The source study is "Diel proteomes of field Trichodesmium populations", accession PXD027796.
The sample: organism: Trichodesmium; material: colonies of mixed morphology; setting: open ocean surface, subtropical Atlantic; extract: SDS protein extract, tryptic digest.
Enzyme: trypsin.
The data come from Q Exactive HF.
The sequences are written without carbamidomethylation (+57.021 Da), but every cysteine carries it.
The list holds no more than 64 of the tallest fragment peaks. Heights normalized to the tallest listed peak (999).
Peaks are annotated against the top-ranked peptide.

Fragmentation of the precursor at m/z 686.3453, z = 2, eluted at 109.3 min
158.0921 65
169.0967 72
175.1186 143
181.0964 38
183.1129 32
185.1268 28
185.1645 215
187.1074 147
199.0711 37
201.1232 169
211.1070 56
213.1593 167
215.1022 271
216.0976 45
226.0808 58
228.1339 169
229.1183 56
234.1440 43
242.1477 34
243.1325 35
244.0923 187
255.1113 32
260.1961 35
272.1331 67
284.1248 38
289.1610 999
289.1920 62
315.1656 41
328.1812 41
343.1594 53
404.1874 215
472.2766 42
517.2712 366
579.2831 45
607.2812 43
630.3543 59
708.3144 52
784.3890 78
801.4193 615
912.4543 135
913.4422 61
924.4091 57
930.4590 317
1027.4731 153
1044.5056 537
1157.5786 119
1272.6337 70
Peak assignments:
158.0921 y1-NH3
175.1186 y1
187.1074 a2
201.1232 int(DL-CO)
215.1022 b2
216.0976 int(NE-CO)
226.0808 int(NE-H2O)
228.1339 int(LN)
229.1183 int(DL)
244.0923 int(NE)
272.1331 y2-NH3
289.1610 y2
343.1594 int(DLN)
404.1874 y3
517.2712 y4
630.3543 y5
784.3890 y7-NH3
801.4193 y7
912.4543 y8-H2O
913.4422 y8-NH3
930.4590 y8
1027.4731 y9-NH3
1044.5056 y9
1157.5786 y10
Interpretation: VDLNENGILDNR, very strong, 99%
Calculated monoisotopic mass: 1370.6790 Da; Intensity explained: 79%; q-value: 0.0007; Observed mass: 1370.676 Da; Order not shown by the fragments: V1-D2, N6-G7